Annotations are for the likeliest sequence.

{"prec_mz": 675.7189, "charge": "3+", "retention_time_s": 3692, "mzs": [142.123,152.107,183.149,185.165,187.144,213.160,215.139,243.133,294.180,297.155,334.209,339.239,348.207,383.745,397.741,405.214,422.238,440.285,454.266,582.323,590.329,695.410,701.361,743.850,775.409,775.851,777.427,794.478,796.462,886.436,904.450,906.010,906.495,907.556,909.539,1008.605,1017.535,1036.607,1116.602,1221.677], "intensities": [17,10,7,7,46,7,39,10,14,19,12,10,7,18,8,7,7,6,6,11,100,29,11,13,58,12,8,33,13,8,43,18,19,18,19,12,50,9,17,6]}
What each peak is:
590.33 y5
775.41 y7
1017.54 y9
187.14 a2
904.45 y8
215.14 b2
695.41 int PLKDQI
909.54 b8
297.16 int QPA
906.01 y16(2+)
1116.60 y10
294.18 y2
796.46 b7
1008.61 b9
701.36 y6-NH3
582.32 int PLKDQ
243.13 int LE
339.24 int PLK
886.44 y8-H2O
213.16 int IV
422.24 y3
185.17 int IV-CO
405.21 y3-NH3
440.29 int TPLK
454.27 int PLKD
Putative peptide: LTPLKDQIVLEGQPAQFK
Assignment confidence: 0.99
Also possible: -
Molecular formula: C93H153N23O27
Calculated mass: 2024.1306 Da
Precursor error: +2.1 ppm
Explained intensity: 74%
Bond coverage: 9 of 17
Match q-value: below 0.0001

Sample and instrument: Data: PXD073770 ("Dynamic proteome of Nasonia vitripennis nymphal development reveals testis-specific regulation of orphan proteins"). Species: Nasonia vitripennis. Protease used: trypsin. MS instrument: Q Exactive HF.